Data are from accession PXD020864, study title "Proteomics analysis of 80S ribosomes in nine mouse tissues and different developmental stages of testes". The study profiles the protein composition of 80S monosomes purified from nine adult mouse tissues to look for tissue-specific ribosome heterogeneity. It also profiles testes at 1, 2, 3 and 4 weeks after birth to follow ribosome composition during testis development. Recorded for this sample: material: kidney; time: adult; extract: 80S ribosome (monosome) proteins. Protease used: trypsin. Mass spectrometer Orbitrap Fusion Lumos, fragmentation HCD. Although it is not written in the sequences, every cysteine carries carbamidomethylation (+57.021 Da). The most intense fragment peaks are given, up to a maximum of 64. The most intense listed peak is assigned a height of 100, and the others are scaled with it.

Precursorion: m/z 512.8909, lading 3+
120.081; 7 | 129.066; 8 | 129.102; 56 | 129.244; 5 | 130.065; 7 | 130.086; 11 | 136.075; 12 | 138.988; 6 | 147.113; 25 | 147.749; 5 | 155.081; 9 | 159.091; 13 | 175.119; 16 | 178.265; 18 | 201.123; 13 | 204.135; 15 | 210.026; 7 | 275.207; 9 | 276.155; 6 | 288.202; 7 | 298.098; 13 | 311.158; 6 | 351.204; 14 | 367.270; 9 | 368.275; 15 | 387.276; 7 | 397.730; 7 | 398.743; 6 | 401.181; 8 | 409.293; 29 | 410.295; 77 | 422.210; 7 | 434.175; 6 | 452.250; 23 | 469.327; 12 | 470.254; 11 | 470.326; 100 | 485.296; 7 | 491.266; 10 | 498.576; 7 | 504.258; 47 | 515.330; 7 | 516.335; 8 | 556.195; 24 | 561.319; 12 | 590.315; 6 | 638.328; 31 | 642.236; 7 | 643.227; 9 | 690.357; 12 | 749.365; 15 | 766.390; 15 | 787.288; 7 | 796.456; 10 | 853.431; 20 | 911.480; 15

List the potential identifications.
CHGSGGSQQWTFGK
Posterior probability: 99%

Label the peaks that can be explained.
m/z 129.102: y1-H2O
m/z 638.328: y5
m/z 147.113: y1
m/z 556.195: b6
m/z 452.250: y4
m/z 766.390: y6
m/z 204.135: y2
m/z 749.365: y6-NH3
m/z 351.204: y3
m/z 159.091: imm(W)
m/z 298.098: b2
m/z 130.086: y1-NH3
m/z 643.227: b7
m/z 401.181: int. GSQQ
m/z 120.081: imm(F)
m/z 311.158: y5-NH3^2

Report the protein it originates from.
Polypeptide N-acetylgalactosaminyltransferase 11 (Galnt11, Q921L8), residues 553 to 566.

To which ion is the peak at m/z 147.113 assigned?
m/z 147.113: y1, the last residue (K), charge 1+.

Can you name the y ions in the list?
y1, y2, y3, y4, y5 and y6.